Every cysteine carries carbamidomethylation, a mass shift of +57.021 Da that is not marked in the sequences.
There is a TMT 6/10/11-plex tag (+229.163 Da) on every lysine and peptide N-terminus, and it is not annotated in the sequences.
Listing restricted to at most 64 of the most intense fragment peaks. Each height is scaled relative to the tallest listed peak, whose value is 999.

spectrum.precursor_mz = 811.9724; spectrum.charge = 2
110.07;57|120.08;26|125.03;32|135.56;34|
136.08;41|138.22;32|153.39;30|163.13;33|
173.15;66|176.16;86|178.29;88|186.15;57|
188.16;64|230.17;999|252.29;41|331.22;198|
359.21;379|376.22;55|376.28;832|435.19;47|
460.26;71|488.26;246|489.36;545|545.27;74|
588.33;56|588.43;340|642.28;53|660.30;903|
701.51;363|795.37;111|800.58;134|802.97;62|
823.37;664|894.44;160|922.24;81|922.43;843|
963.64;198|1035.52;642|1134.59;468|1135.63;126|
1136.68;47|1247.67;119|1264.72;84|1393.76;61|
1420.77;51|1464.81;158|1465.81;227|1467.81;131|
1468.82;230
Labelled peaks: y1 = 376.28; y2 = 489.36; y3 = 588.43; y4 = 701.51; y5 = 800.58; y6 = 963.64; b1 = 359.21; b2 = 488.26; b3 = 545.27; b4 = 660.30; b5 = 823.37; b6 = 922.43; b7 = 1035.52; b8 = 1134.59; b9 = 1247.67; a1 = 331.22; a2 = 460.26; a5 = 795.37; a6 = 894.44; p-H2O++ = 802.97; int. YVL = 376.22; int. GDYV = 435.19; imm. Y = 136.08; cleaved tag = 230.17
Suggested sequence: EEGDYVLVLK
Certainty: 0.99
PTMs: only the fixed ones
Elemental formula: C69[13C]8H125N13[15N]2O22
Calculated monoisotopic mass: 1621.9333 Da
Precursor mass error: -1.9 ppm
Share of listed intensity explained: 81%
Bond coverage: 9 of 9
Precursor neutral mass: 1621.930 Da
Stretches of unproven order: none

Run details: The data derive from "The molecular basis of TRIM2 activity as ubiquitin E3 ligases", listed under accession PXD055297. Species in the dataset: Homo sapiens and Mus musculus. Conditions of this sample: method: TMT isobaric labelling, high pH reversed-phase fractionation, nanoLC-MS/MS DDA; fraction: fraction 10. Digestion of the proteins employed trypsin. Precursors were fragmented using HCD.